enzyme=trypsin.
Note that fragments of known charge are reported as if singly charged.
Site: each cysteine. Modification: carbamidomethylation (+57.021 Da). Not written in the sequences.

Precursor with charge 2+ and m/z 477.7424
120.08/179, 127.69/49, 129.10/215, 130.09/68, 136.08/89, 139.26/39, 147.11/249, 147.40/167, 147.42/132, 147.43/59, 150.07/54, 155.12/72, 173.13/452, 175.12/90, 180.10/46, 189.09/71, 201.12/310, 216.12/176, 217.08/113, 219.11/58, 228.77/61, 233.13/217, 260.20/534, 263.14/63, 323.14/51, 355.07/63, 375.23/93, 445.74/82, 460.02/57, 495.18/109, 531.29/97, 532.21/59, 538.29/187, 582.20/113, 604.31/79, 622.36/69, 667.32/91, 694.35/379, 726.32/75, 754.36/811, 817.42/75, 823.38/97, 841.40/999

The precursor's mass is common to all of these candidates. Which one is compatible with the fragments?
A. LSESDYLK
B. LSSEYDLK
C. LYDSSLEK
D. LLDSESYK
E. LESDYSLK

(B)

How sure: almost certain, 99%
Explained peaks: 129.10 [y1-H2O], 130.09 [y1-NH3], 136.08 [imm(Y)], 147.11 [y1], 173.13 [a2], 189.09 [int SE-CO], 201.12 [b2], 217.08 [int SE], 260.20 [y2], 375.23 [y3], 495.18 [int SEYD], 538.29 [y4], 667.32 [y5], 754.36 [y6], 823.38 [y7-H2O], 841.40 [y7]